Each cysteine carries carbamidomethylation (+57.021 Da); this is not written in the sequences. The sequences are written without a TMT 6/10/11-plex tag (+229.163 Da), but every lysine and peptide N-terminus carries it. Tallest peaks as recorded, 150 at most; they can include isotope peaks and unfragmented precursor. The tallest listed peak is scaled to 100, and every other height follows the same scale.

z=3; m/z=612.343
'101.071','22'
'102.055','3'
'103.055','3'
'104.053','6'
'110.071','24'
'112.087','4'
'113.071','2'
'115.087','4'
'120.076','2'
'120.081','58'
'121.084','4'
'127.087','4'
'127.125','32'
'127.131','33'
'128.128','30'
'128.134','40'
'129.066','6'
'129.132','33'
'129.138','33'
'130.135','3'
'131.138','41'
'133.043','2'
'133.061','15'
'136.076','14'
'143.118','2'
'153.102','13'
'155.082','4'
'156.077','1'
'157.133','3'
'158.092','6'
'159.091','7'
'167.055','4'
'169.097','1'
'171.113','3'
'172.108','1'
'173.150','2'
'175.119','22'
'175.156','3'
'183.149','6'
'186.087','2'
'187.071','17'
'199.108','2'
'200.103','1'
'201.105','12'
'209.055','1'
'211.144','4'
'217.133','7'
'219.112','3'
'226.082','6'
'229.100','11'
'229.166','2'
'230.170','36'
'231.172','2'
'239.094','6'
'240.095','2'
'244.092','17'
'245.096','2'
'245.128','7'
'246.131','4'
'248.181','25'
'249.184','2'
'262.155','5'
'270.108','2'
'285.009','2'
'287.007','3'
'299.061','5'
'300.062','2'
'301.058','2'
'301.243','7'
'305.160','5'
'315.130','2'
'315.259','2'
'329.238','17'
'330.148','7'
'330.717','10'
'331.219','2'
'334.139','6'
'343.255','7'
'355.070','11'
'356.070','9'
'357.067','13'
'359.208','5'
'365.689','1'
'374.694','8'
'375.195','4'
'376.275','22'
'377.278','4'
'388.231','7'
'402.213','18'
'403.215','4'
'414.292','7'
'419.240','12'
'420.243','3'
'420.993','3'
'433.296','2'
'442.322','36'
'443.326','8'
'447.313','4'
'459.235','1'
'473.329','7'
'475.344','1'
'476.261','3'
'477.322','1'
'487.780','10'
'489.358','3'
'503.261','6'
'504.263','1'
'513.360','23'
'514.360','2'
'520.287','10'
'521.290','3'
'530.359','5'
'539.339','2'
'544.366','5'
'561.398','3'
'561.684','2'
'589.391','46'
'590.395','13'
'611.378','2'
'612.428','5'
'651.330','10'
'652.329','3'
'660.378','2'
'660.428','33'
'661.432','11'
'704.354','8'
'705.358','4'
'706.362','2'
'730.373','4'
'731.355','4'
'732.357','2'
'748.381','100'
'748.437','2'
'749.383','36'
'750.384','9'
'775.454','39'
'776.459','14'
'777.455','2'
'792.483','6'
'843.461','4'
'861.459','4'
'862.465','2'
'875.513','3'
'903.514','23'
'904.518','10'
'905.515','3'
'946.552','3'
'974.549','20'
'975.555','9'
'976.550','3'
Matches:
  VLFADQAIPMTPFR (confidence 99%)
PTMs: only the fixed ones | Molecular formula: C83[13C]4H136N19[15N]O21S | Theoretical neutral mass: 1834.0014 Da | Share of listed intensity explained: 73% | Protein: Filamin A (flna, I3KN85) | Protein positions: 852-865 | Protein's organism: Oreochromis niloticus | Termini: one end was not made by the enzyme
Ion assignments:
- 748.381: y(6)
- 120.081: imm(F)
- 589.391: b(3)
- 131.138: reporter ion
- 128.134: reporter ion
- 775.454: b(5)
- 442.322: b(2)
- 749.383: y(6) isotope
- 230.170: whole tag
- 660.428: b(4)
- 129.138: reporter ion
- 129.132: reporter ion
- 127.131: reporter ion
- 127.125: reporter ion
- 128.128: reporter ion
- 903.514: b(6)
- 175.119: y(1)
- 101.071: imm(Q)
- 974.549: b(7)
- 402.213: y(3)-NH3
- 244.092: internal DQ
- 187.071: internal AD
- 329.238: b(1)
- 776.459: b(5) isotope
- 590.395: b(3) isotope
- 419.240: y(3)
- 201.105: internal PM-CO
- 229.100: internal PM
- 661.432: b(4) isotope
- 651.330: y(5)
- 520.287: y(4)
- 904.518: b(6) isotope
- 975.555: b(7) isotope
- 750.384: y(6) 2nd isotope
- 443.326: b(2) isotope
- 374.694: y(6) 2+
- 217.133: internal PF-CO
- 245.128: internal PF
- 330.148: internal PMT
- 301.243: a(1)
- 158.092: y(1)-NH3
- 503.261: y(4)-NH3
- 183.149: internal IP-CO
- 334.139: internal FAD
- 104.053: imm(M)
- 305.160: y(2)-NH3
- 731.355: y(6)-NH3
- 112.087: imm(R-NH3)
- 403.215: y(3)-NH3 isotope
- 375.195: y(6) 2+ isotope
- 211.144: internal IP
- 861.459: y(7)
- 121.084: imm(F) isotope
- 730.373: y(6)-H2O
- 843.461: y(7)-H2O
- 420.243: y(3) isotope
- 130.135: reporter ion
- 521.290: y(4) isotope
- 976.550: b(7) 2nd isotope
- 875.513: a(6)
- 946.552: a(7)
- 219.112: internal FA
- 652.329: y(5) isotope
- 905.515: b(6) 2nd isotope
- 171.113: internal TP-CO
- 561.398: a(3)
- 315.130: internal ADQ
- 732.357: y(6)-NH3 isotope
- 245.096: internal DQ isotope
- 231.172: whole tag isotope
- 199.108: internal TP
- 862.465: y(7) isotope
- 504.263: y(4)-NH3 isotope
- 365.689: y(6)-H2O 2+
- 200.103: internal QA
- 172.108: internal QA-CO

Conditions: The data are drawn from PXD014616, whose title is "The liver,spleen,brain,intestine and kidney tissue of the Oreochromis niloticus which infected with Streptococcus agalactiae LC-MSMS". Species sampled: Oreochromis niloticus niloticus. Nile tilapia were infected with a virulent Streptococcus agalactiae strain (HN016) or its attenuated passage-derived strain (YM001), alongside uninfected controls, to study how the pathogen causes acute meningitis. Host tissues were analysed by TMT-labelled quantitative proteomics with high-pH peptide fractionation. Experimental condition: fraction: 10. The proteins were cleaved with trypsin. Precursors were fragmented using HCD; instrument: Q Exactive.